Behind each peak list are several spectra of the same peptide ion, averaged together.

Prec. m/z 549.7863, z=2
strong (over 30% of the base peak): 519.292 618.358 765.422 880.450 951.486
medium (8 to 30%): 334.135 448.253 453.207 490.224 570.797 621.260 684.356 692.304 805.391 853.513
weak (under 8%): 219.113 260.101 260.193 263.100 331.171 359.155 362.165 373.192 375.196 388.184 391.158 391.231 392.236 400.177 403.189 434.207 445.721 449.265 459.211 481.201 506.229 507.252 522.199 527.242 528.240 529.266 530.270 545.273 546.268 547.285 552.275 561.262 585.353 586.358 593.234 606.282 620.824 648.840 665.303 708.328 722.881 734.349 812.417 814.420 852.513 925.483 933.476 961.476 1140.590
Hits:
1) FADFVAGMIK - firm, 99%
Formula: C52H79N11O13S; Calculated mass: 1097.5580 Da; Bonds covered: 8 of 9; Order not shown by the fragments: I9-K10
Fragment annotation:
880.450 → y8+
519.292 → y5+
618.358 → y6+
951.486 → y9+
765.422 → y7+
448.253 → y4+
334.135 → b3+
453.207 → a4+
260.193 → y2+
933.476 → y9-H2O+
219.113 → b2+
481.201 → b4+
362.165 → int. DFV
260.101 → int. AGM
708.328 → b7+
391.231 → y3+
373.192 → int. AGMI
375.196 → int. FVAG
263.100 → int. DF

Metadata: Material from Zea mays was analysed. The experiment used CID for fragmentation.